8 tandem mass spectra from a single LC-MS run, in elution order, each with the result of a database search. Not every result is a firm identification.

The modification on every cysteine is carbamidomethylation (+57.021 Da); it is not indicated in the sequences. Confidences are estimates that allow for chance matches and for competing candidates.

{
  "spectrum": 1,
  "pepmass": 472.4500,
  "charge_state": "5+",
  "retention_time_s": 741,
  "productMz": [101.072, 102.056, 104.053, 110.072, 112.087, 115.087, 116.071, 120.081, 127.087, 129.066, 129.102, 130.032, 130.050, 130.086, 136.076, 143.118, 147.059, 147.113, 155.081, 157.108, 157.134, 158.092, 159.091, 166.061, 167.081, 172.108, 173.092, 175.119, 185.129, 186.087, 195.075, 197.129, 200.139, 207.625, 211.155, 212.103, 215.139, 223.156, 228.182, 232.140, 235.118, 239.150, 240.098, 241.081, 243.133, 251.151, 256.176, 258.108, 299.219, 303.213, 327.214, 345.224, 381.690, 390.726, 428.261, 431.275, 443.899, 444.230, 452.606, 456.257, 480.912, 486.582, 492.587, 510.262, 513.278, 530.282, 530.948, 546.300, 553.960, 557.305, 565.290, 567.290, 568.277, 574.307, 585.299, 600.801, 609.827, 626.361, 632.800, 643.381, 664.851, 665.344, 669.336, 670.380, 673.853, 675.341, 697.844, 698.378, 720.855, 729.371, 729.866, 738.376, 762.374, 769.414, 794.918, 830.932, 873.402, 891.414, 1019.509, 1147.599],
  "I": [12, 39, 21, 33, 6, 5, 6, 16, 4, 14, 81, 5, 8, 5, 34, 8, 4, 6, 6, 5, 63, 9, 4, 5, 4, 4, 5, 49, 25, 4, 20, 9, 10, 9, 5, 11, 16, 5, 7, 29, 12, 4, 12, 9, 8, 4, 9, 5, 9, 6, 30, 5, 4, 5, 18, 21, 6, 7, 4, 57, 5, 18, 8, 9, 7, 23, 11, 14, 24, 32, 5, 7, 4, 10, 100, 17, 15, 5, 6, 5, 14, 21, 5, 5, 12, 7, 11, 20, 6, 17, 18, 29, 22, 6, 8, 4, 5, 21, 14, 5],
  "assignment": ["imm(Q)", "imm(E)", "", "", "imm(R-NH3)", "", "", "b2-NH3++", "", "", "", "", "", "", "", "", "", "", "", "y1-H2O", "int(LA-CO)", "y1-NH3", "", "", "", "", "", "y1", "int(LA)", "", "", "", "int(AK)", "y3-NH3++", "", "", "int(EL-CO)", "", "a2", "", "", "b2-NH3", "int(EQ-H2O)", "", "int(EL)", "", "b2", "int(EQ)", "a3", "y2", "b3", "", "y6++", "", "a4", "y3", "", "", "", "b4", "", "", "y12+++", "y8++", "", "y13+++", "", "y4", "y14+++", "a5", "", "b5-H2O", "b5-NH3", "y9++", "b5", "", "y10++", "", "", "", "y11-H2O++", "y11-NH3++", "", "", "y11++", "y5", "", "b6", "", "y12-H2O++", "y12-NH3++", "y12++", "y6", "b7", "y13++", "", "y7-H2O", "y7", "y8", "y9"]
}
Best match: RVAEELALEQAKKESEDQKR picked at isotope +1
P(correct): 90%
Taxon: Homo sapiens

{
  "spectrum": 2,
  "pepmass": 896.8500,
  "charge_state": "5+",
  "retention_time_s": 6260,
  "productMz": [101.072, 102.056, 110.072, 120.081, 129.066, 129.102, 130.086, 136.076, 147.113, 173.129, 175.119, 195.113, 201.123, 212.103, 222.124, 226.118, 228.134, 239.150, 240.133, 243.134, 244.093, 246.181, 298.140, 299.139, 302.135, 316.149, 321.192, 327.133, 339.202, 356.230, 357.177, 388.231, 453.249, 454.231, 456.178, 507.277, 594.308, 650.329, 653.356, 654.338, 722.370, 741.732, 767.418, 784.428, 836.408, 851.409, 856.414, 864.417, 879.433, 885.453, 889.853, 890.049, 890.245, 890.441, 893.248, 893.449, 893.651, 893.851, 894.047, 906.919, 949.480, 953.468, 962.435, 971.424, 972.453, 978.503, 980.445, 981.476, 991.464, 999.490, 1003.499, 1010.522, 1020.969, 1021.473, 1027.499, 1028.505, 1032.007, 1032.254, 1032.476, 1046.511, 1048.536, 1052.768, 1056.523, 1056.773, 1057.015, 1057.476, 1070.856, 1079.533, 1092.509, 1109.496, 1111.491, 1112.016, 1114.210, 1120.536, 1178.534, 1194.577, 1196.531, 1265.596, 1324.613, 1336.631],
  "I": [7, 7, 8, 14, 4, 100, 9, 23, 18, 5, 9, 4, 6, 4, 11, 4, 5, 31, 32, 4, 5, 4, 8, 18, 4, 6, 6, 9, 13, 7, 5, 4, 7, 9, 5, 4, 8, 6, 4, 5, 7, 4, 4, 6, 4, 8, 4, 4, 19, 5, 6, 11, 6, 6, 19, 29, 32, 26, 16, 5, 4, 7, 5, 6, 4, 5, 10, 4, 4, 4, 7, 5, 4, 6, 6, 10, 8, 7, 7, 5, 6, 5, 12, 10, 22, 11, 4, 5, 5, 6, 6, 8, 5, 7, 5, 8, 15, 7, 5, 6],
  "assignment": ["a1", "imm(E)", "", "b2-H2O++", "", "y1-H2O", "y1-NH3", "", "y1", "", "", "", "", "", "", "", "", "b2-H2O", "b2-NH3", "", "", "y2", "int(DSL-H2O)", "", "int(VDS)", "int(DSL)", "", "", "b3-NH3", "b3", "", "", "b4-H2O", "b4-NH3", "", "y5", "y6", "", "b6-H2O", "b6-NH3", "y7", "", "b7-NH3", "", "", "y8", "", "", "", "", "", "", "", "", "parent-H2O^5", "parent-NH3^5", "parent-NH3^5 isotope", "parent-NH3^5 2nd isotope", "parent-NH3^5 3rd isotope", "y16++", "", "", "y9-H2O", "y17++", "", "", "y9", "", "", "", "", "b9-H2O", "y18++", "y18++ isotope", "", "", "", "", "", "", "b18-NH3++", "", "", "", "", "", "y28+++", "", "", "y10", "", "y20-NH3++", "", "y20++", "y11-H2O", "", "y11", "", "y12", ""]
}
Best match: QKVDSLLEN(deam)LEKIEKEQSKQAVEMKNDKSEEEQSSSSVK
P(correct): 35%
Other possibilities: QKVDSLLENLEKIEKEQ(deam)SKQAVEMKNDKSEEEQSSSSVK (25%); QKVDSLLENLEKIEKEQSKQ(deam)AVEMKNDKSEEEQSSSSVK (15%)
Too few site-determining ions to place the modification firmly.

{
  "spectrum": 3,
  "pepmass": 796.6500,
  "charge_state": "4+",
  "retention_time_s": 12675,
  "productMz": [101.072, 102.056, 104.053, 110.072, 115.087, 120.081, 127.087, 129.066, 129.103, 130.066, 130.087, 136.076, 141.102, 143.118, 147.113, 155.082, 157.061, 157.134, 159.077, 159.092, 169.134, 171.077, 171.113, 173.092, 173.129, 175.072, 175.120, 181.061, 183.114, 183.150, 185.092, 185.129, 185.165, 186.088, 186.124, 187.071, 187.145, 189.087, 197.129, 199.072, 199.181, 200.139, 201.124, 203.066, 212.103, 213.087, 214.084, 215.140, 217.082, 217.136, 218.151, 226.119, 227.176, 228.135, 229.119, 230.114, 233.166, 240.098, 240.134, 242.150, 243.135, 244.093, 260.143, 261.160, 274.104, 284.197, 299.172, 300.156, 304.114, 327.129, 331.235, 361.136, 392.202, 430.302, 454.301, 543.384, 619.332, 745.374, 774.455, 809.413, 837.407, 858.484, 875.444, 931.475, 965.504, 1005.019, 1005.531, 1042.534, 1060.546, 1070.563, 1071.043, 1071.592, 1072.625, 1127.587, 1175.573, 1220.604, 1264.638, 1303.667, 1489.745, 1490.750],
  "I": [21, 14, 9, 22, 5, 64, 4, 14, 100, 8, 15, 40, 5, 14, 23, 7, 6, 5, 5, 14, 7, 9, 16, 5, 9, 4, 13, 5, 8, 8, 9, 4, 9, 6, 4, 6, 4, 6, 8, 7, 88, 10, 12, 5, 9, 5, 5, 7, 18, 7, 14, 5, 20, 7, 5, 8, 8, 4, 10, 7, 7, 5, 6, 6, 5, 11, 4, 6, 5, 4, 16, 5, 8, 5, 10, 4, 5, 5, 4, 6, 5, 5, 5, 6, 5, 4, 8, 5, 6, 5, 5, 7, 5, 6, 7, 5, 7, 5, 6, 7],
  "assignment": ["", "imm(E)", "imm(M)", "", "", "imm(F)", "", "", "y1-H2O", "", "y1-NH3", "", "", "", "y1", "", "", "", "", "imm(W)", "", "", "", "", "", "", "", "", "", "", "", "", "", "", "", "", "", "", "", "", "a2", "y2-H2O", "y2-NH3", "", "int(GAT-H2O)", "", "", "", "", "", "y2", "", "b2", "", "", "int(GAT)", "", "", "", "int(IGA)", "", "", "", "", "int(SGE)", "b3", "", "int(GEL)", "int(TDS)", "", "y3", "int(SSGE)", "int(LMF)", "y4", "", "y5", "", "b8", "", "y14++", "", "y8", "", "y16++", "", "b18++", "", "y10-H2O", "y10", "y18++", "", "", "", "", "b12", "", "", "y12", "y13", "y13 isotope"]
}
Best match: IIGATDSSGELMFLMKWKDSDEADLVLAK
P(correct): 90%
Taxon: Homo sapiens

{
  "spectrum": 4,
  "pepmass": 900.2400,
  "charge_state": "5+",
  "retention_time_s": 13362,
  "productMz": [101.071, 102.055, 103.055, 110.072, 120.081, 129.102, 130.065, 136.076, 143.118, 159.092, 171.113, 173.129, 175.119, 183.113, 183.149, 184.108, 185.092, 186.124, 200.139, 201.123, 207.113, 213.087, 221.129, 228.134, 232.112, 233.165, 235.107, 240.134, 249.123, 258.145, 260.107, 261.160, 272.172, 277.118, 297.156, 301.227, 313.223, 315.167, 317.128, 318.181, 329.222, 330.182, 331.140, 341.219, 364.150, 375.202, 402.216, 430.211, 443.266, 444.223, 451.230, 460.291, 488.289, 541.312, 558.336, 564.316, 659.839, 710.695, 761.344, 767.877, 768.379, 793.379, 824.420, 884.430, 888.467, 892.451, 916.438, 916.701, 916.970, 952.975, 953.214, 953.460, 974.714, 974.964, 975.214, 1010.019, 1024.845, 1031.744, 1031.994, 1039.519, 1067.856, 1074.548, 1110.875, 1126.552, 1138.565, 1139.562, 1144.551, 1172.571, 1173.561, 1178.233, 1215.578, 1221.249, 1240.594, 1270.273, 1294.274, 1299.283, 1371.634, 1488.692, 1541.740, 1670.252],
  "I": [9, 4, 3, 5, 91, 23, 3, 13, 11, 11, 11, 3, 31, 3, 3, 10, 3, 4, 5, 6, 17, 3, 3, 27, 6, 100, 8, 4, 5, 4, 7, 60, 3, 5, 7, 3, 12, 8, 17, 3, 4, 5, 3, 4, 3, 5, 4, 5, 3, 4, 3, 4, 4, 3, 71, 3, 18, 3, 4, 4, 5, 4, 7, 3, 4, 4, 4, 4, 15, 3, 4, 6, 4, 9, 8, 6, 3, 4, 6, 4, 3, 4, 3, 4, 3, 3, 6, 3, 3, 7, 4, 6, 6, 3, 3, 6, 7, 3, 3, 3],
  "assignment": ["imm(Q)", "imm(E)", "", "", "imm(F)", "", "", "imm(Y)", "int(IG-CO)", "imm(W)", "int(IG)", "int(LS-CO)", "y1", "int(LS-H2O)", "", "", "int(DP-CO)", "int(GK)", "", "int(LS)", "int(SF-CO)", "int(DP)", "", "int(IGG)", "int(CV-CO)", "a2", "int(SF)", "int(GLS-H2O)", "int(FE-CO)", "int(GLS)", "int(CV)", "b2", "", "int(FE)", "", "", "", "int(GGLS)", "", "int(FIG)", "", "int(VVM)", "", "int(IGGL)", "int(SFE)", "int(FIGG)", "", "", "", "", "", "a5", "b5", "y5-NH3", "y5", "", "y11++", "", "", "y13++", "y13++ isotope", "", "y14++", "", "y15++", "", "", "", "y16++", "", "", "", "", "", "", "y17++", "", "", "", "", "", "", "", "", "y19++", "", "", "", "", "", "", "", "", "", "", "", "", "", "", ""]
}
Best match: LFIGGLSFETTEESLRN(deam)YYEQWGKLTDCVVMRDPASKR
P(correct): 45%
Other possibilities: LFIGGLSFETTEESLRNYYEQWGKLTDCVVMRDPASKR picked at isotope +1 (25%); LFIGGLSFETTEESLRNYYEQ(deam)WGKLTDCVVMRDPASKR (15%)
Taxon: Homo sapiens

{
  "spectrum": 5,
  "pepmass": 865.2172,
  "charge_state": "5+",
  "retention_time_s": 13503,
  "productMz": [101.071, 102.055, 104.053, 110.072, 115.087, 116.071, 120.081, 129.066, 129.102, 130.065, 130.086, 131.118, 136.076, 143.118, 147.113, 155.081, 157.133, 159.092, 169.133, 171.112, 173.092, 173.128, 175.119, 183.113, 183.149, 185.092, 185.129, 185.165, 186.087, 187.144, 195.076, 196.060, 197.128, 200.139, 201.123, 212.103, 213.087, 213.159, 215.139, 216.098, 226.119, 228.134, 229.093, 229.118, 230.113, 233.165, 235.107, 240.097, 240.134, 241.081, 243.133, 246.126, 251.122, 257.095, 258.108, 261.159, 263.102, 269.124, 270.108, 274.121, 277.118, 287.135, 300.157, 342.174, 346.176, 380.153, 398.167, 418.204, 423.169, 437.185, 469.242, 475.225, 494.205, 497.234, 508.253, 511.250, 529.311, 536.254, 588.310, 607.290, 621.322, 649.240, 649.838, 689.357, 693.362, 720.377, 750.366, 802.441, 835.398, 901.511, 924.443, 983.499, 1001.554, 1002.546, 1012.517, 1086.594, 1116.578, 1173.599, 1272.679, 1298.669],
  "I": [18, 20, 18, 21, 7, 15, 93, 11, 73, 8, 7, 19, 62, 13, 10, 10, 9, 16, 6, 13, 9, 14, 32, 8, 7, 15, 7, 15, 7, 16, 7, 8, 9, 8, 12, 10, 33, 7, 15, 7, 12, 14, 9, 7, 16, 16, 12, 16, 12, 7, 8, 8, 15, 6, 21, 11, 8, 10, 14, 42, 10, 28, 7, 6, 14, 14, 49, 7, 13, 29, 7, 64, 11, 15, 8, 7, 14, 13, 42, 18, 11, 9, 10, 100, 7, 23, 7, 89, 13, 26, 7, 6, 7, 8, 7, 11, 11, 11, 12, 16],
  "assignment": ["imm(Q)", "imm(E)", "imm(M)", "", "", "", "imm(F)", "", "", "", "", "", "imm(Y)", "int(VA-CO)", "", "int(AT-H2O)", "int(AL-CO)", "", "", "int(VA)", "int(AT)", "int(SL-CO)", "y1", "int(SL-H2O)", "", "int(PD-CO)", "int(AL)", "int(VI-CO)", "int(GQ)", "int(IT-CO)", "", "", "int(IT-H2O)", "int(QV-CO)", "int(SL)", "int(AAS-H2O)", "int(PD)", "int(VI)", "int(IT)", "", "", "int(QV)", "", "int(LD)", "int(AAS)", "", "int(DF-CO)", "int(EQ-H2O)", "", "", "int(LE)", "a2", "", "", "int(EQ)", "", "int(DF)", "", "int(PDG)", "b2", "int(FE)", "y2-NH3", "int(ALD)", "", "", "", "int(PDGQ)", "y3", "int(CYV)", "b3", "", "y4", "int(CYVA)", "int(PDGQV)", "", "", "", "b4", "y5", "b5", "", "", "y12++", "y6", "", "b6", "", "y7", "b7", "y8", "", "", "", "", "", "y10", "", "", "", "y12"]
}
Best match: LCYVALDFEQEMATAASSSSLEKSYELPDGQVITIGNER
P(correct): 90%

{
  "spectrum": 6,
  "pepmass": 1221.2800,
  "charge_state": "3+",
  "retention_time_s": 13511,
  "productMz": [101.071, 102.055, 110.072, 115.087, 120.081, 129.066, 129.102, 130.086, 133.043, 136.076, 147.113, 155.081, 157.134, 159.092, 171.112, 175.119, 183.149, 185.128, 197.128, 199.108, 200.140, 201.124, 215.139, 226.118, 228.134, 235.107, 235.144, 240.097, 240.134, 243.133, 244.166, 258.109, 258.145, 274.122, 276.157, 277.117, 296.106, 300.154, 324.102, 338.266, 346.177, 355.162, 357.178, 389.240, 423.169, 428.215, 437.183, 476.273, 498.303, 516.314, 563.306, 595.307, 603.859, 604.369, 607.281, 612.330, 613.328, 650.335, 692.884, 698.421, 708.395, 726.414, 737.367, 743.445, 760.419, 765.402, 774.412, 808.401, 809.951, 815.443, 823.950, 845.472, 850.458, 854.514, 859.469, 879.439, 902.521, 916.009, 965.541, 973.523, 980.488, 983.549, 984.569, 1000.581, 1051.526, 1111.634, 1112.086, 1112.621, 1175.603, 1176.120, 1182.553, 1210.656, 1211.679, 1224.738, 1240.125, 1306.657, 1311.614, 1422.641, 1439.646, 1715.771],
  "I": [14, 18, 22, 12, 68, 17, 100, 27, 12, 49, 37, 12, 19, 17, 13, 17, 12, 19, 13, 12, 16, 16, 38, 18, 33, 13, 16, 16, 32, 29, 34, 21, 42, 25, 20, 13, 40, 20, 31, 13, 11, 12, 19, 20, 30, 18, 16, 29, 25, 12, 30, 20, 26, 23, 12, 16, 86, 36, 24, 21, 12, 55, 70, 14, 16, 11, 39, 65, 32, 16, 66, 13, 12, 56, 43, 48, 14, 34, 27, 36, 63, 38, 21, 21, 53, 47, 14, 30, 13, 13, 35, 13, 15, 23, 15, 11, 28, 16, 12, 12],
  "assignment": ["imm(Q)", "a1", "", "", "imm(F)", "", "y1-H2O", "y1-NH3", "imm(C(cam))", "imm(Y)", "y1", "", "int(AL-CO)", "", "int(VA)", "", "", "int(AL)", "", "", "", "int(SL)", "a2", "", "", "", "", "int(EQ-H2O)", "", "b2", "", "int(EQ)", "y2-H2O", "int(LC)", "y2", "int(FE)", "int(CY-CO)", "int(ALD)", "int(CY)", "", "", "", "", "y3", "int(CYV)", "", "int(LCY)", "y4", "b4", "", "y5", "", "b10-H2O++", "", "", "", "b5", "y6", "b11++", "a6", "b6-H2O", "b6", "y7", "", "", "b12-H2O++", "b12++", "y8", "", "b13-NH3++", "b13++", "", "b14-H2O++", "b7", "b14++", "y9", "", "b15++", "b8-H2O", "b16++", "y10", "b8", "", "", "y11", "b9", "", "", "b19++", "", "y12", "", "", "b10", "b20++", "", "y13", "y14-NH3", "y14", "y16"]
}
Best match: EIVRDIKEKLCYVALDFEQEMATAASSSSLEK picked at isotope +1
P(correct): 90%

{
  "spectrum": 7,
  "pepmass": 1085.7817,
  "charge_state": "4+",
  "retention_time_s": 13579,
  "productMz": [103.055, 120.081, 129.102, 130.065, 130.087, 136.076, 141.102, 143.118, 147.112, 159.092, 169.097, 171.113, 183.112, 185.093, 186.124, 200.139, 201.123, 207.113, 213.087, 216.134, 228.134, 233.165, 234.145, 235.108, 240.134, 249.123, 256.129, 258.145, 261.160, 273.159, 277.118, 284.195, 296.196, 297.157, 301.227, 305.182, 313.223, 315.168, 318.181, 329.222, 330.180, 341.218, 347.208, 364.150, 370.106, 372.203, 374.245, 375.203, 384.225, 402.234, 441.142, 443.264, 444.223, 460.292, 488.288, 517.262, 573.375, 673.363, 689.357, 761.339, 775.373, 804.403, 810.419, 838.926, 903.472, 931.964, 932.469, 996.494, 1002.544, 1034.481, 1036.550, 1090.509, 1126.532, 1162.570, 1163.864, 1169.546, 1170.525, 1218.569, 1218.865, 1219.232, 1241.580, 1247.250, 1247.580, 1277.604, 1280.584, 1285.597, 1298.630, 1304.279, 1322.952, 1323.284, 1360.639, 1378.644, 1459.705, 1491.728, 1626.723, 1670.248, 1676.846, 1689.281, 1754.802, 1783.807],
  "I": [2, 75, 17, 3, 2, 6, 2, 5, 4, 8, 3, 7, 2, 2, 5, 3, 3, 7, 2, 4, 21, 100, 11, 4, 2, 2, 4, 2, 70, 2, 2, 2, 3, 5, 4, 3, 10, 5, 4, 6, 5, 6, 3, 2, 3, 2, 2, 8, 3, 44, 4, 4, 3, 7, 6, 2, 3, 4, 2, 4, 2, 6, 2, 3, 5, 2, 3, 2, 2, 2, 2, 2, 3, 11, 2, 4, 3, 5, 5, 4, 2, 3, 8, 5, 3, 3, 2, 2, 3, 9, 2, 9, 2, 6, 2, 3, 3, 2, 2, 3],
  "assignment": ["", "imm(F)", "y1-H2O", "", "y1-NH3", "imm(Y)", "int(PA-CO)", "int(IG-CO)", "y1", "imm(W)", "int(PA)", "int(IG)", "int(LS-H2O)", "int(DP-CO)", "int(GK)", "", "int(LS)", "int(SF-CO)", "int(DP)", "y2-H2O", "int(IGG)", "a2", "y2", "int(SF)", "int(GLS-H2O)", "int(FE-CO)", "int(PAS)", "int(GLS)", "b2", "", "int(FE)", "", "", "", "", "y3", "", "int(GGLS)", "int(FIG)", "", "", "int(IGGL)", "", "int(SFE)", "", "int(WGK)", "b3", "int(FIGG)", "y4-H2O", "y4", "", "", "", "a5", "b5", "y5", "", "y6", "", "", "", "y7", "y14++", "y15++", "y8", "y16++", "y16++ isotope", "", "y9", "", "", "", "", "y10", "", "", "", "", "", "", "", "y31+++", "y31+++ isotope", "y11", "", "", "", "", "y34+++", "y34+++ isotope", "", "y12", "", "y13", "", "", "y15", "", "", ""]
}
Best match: LFIGGLSFETTEESLRNYYEQWGKLTDCVVMRDPASK
P(correct): 99%
Taxon: Homo sapiens

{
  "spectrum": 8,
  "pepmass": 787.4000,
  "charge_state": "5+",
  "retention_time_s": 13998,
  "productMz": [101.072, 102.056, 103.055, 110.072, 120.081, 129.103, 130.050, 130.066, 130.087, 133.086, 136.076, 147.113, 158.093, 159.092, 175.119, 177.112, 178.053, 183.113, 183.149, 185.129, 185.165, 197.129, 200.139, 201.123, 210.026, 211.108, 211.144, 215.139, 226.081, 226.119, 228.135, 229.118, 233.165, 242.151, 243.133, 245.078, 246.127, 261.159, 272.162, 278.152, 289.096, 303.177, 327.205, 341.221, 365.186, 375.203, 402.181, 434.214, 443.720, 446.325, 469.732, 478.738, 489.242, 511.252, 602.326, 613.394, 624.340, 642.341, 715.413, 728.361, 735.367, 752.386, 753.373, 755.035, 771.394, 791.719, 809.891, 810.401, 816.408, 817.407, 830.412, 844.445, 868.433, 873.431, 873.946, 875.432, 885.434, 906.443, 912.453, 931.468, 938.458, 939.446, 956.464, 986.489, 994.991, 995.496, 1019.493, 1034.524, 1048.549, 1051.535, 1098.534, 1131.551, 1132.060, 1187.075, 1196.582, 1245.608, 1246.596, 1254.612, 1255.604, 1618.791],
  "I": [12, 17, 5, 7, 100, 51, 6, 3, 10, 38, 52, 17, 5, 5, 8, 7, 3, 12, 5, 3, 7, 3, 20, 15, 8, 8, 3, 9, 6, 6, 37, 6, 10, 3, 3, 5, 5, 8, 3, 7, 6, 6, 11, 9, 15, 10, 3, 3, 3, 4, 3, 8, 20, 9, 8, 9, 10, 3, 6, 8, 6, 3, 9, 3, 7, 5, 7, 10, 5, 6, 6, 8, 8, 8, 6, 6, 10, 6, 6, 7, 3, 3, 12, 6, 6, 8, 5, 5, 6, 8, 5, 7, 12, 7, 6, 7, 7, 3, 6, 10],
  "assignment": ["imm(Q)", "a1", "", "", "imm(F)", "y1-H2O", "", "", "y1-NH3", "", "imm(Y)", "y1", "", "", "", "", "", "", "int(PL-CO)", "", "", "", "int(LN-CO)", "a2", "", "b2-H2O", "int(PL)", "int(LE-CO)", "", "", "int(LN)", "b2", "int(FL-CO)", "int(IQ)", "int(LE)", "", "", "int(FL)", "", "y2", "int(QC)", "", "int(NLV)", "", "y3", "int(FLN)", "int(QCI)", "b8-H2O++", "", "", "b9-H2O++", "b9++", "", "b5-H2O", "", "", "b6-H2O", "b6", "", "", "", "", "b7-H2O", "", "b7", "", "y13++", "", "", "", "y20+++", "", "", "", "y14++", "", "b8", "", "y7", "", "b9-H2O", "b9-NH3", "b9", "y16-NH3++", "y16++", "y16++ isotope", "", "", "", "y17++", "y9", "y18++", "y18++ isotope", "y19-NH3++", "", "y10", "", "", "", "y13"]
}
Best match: EVKGDLENAFLNLVQCIQNKPLYFADRLYDSMK picked at isotope +1
P(correct): 80%
Other possibilities: EVKGDLENAFLN(deam)LVQCIQNKPLYFADRLYDSMK (10%)
Taxon: Homo sapiens

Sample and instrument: Organism: Homo sapiens. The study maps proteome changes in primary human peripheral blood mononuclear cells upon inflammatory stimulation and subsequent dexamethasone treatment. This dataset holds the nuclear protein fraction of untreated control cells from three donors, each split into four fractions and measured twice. Experimental condition: material: peripheral blood mononuclear cells; treatment: untreated control; extract: nuclear proteins; method: Q Exactive LC-MS/MS. Protease for the digest: trypsin. These are HCD spectra.